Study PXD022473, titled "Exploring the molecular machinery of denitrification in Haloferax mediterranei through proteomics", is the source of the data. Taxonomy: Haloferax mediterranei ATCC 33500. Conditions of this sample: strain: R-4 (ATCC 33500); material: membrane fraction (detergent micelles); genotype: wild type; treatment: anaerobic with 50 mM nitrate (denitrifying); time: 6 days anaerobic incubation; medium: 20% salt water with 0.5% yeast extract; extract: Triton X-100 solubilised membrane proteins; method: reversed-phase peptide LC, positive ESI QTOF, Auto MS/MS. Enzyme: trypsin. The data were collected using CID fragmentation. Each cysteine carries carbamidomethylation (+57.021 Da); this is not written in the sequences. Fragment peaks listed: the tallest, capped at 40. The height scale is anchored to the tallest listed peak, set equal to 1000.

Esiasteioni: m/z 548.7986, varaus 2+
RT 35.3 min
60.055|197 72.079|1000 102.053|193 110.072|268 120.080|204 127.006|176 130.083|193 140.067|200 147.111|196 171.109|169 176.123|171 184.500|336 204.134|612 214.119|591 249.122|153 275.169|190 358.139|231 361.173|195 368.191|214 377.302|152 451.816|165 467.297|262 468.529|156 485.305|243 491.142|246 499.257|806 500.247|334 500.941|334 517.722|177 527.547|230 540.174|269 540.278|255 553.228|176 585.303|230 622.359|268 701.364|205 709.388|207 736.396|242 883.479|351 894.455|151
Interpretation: VNFNHPLAGK
Match probability: 0.99
Other contenders: n/a
PTMs: none
Theoretical neutral mass: 1095.5825 Da
Cleavages seen: 8 of 9
Precursor neutral mass: 1095.583 Da
Order not fixed by the main ion series: P6-L7
Labelled peaks:
* 72.079 = V immonium
* 110.072 = H immonium
* 120.080 = F immonium
* 130.083 = y1-NH3
* 147.111 = y1
* 204.134 = y2
* 214.119 = b2
* 275.169 = y3
* 485.305 = y5
* 499.257 = y9^2
* 540.278 = precursor-NH3^2
* 622.359 = y6
* 736.396 = y7
* 883.479 = y8